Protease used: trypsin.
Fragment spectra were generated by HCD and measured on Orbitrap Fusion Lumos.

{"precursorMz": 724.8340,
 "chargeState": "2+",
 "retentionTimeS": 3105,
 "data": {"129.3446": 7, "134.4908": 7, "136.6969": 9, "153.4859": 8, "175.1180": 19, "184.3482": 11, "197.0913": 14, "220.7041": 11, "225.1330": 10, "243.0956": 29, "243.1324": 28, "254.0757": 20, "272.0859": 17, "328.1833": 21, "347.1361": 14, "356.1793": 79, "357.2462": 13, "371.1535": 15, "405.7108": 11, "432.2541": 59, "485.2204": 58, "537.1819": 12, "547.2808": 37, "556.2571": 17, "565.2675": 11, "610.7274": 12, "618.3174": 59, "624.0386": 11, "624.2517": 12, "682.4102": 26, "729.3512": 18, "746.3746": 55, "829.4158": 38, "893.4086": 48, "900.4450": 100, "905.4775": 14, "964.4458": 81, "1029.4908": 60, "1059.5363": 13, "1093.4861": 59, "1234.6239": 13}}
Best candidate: [+27.9949]-DVLEAM[+15.9949]QADSGIR (90%)
Calculated mass: 1447.6613 Da
Mass error: -5.4 ppm
Explained intensity: 76%
Cleavages seen: 9 of 12
Precursor neutral mass: 1447.653 Da
Peaks accounted for: {"y1": 175.1180, "b2": 243.0956, "internal LE": 243.1324, "a3": 328.1833, "internal AM[+15.9949]Q": 347.1361, "b3": 356.1793, "y4": 432.2541, "b4": 485.2204, "y5": 547.2808, "b5": 556.2571, "y6": 618.3174, "y7-NH3": 729.3512, "y7": 746.3746, "y8-CH4SO": 829.4158, "y8": 893.4086, "y9-CH4SO": 900.4450, "y9": 964.4458, "y10-CH4SO": 1029.4908, "y10": 1093.4861}